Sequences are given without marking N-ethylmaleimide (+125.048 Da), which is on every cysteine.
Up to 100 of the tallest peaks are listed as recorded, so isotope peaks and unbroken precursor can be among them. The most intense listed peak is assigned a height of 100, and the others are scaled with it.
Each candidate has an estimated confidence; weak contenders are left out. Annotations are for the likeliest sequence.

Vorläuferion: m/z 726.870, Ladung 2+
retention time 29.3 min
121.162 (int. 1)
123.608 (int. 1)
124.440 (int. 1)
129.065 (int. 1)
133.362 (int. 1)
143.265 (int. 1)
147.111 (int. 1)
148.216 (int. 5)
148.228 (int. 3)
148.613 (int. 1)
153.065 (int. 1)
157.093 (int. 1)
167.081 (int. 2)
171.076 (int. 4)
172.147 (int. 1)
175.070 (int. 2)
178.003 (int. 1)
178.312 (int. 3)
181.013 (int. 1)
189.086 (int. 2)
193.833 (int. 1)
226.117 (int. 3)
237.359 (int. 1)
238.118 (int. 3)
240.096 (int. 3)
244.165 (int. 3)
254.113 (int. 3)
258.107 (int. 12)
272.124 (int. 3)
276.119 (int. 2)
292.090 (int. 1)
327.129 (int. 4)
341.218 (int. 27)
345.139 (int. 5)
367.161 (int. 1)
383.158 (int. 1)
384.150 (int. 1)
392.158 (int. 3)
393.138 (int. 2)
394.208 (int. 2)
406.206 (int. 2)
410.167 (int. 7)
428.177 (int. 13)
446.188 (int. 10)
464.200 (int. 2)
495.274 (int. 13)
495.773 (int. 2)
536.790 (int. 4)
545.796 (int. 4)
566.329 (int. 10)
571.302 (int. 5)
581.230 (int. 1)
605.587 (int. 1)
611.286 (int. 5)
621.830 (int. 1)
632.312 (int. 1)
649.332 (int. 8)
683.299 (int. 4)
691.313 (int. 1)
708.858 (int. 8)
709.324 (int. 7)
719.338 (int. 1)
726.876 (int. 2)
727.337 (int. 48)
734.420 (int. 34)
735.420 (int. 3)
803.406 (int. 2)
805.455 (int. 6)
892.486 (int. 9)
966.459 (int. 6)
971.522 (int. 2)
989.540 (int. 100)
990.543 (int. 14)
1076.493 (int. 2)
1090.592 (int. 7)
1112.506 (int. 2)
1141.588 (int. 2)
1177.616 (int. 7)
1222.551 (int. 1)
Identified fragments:
mz,ion
147.111,y(1)+
244.165,y(2)+
341.218,y(3)+
566.329,y(5)+
734.420,y(7)+
805.455,y(8)+
892.486,y(9)+
989.540,y(10)+
495.274,y(10)++
1090.592,y(11)+
545.796,y(11)++
1177.616,y(12)+
175.070,b(2)+
276.119,b(3)+
464.200,b(5)+
971.522,y(10)-H2O+
536.790,y(11)-H2O++
258.107,b(3)-H2O+
345.139,b(4)-H2O+
446.188,b(5)-H2O+
966.459,b(11)-H2O+
171.076,int(ST-H2O)
189.086,int(ST)
226.117,int(PQ)
394.208,int(PAPQ)
495.773,y(10)++ M+1
735.420,y(7)+ M+1
990.543,y(10)+ M+1
Candidate: SSTSTPSAPAPQPPK
Probability: 0.99
Formula: C62H101N17O23
Matched intensity: 62%
Backbone bonds with an ion: 11 of 14
Species: Rhodotorula toruloides
Order taken from the database: P9-A10, P11-Q12

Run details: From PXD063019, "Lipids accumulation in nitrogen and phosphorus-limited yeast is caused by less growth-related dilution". Organisms in this study: Yarrowia lipolytica and Rhodotorula toruloides. Proteolysis: trypsin. Fragmentation | HCD.